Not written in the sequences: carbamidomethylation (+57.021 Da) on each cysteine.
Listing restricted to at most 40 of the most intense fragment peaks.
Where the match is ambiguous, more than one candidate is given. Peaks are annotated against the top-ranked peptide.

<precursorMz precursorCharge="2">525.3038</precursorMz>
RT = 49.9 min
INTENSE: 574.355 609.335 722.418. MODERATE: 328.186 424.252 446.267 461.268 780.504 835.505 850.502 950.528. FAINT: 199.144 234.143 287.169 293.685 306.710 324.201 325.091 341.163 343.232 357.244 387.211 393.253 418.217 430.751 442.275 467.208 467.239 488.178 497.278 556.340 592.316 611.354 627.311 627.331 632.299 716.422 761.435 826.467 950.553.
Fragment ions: 328.186 b3, 446.267 y4, 609.335 y5, 722.418 y6, 835.505 y7, 950.528 y8
Best hit: VDILYSALR
Assignment confidence: secure, 99%
Modifications: none
Elemental formula: C48H80N12O14
Theoretical neutral mass: 1048.5917 Da
Precursor error: +1.3 ppm
Matched intensity: 48%
Bonds covered: 5 of 8
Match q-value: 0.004
Source protein: E3 ubiquitin-protein ligase listerin (LTN1, O94822)
Protein positions: 682-690
Termini: one end was not made by the enzyme
Residues the ladder does not order: S6-R9

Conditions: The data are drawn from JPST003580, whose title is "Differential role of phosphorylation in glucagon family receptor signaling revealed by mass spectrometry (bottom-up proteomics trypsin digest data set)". The sample is from Homo sapiens. The sample: strain: FreeStyle 293-F; material: cells; treatment: vehicle (DMSO); time: 10 min. The protein sample was treated with trypsin for digestion.